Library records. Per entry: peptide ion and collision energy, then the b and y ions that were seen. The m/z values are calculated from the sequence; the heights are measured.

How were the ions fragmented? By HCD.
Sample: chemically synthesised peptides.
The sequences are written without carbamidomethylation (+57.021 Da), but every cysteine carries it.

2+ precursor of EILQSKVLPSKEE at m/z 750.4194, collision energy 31
148.060 22 y1
243.134 48 b2
277.103 9 y2
356.218 9 b3
405.198 24 y3
484.277 9 b4
492.230 14 y4
572.814 7 y10^2+
589.283 100 y5
629.356 33 y11^2+
676.893 29 b12^2+
685.898 7 y12^2+
699.404 7 b6
702.367 28 y6
798.472 19 b7
801.435 10 y7
911.556 34 b8
929.530 9 y8
1016.562 31 y9
1095.641 7 b10
1144.621 16 y10
1257.705 19 y11

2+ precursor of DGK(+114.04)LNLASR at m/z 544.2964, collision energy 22
175.119 10 y1
262.151 19 y2
333.188 28 y3
415.194 68 b3
446.272 18 y4
458.272 35 y7^2+
486.783 51 y8^2+
528.278 34 b4
560.315 66 y5
642.321 6 b5
673.399 100 y6
755.405 14 b6
826.442 10 b7
913.474 4 b8
915.537 1 y7

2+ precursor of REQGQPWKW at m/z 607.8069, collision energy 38
205.097 3 y1
236.119 2 b4^2+
286.151 5 b2
300.148 6 b5^2+
333.192 16 y2
348.675 2 b6^2+
414.210 6 b3
441.714 2 b7^2+
471.231 15 b4
599.290 100 b5
616.324 2 y4
696.342 8 b6
882.422 31 b7
1010.517 6 b8

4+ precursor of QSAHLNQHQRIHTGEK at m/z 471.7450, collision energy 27
147.113 33 y1
369.200 17 y9^3+
449.901 17 y11^3+
458.723 50 b8^2+
484.767 50 y8^2+
487.595 50 y12^3+
533.282 67 y13^3+
553.297 50 y9^2+
556.961 50 y14^3+
579.956 33 b15^3+
585.971 100 y15^3+
617.326 50 y10^2+
674.347 50 y11^2+
730.889 33 y12^2+

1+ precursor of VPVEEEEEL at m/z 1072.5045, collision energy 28
132.102 2 y1
197.128 34 b2
261.145 2 y2
296.197 16 b3
390.187 3 y3
425.239 53 b4
519.230 2 y4
554.282 69 b5
648.272 5 y5
683.325 88 b6
777.315 9 y6
812.367 100 b7
876.383 2 y7
941.410 100 b8
973.436 37 y8

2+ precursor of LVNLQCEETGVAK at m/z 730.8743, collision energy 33
147.113 12 y1
213.160 62 b2
218.150 31 y2
317.218 5 y3
327.203 100 b3
374.240 21 y4
440.287 12 b4
447.205 2 y8^2+
475.287 29 y5
511.235 6 y9^2+
567.777 3 y10^2+
568.345 2 b5
604.330 19 y6
624.798 2 y11^2+
733.373 19 y7
893.403 65 y8
1021.462 42 y9
1134.546 21 y10
1144.530 5 b10
1248.589 34 y11
1347.657 2 y12

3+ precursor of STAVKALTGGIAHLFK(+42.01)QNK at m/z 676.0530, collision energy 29
147.113 22 y1
189.087 14 b2
260.124 51 b3
261.156 20 y2
359.193 29 b4
389.214 6 y3
478.769 32 y7^2+
514.288 20 y8^2+
558.325 8 b6
559.320 20 y4
599.341 7 y10^2+
604.343 32 b13^2+
627.851 16 y11^2+
660.885 22 b14^2+
671.409 7 b7
678.375 35 y12^2+
706.388 61 y5
734.420 7 b15^2+
734.917 43 y13^2+
770.436 100 y14^2+
819.472 60 y6
834.483 89 y15^2+
883.502 8 b17^2+
884.017 28 y16^2+
886.499 29 b10
919.536 18 y17^2+
940.523 13 b18^2+
956.531 35 y7
999.583 11 b11
1027.568 21 y8
1070.620 18 b12

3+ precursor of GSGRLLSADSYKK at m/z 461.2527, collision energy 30
145.061 17 b2
147.113 14 y1
236.137 6 b5^2+
263.155 25 y4^2+
275.208 31 y2
292.679 15 b6^2+
320.669 23 y5^2+
336.195 11 b7^2+
356.187 23 y6^2+
358.183 23 b4
371.714 5 b8^2+
399.703 38 y7^2+
429.227 8 b9^2+
438.271 15 y3
471.267 40 b5
525.303 63 y4
584.352 60 b6
618.323 3 b12^2+
619.349 97 y11^2+
640.330 100 y5
662.865 11 y12^2+
671.383 42 b7
711.367 54 y6
742.421 14 b8
798.399 92 y7
857.448 15 b9
1107.543 5 b11

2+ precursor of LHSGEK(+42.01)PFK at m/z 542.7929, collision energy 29
147.113 14 y1
251.150 65 b2
294.181 2 y2
338.182 3 b3
347.680 2 b6^2+
391.234 23 y3
486.251 70 y8^2+
524.246 3 b5
561.340 7 y4
694.352 10 b6
747.404 15 y6
834.436 100 y7
938.473 4 b8

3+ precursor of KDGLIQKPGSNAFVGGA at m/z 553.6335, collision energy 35
147.076 100 y2
204.098 61 y3
244.129 20 b2
301.151 4 b3
303.166 13 y4
414.235 19 b4
450.235 1 y5
512.793 1 b10^2+
527.319 30 b5
569.814 16 b11^2+
605.333 53 b12^2+
655.377 24 b6
678.867 37 b13^2+
679.875 5 y14^2+
728.401 5 b14^2+
756.912 2 b15^2+
783.472 10 b7
785.423 2 b16^2+
937.547 1 b9
1024.579 1 b10
1209.659 2 b12

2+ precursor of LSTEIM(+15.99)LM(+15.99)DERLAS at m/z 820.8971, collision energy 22
177.087 2 y2
201.123 5 b2
290.171 5 y3
302.171 2 b3
431.214 22 b4
446.272 13 y4
544.298 14 b5
549.252 2 y9^2+
575.315 11 y5
605.794 7 y10^2+
670.315 2 y11^2+
676.315 35 b11^2+
690.342 16 y6
691.333 15 b6
720.839 23 y12^2+
732.857 64 b12^2+
764.355 7 y13^2+
768.376 100 b13^2+
804.417 8 b7
837.377 19 y7
950.461 22 y8
951.453 9 b8
1066.479 5 b9
1097.497 33 y9
1195.522 4 b10
1210.581 14 y10
1339.623 4 y11
1351.623 4 b11
1440.671 2 y12

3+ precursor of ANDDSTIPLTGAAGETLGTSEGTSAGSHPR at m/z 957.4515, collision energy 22
186.087 1 b2
301.114 1 b3
416.141 2 b4
503.173 2 b5
604.221 2 b6
717.305 11 b7
921.932 4 y20^2+
972.456 4 y21^2+
1077.525 100 y23^2+
1134.067 7 y24^2+
1184.591 5 y25^2+
1228.107 4 y26^2+
1285.620 1 y27^2+
1343.134 1 y28^2+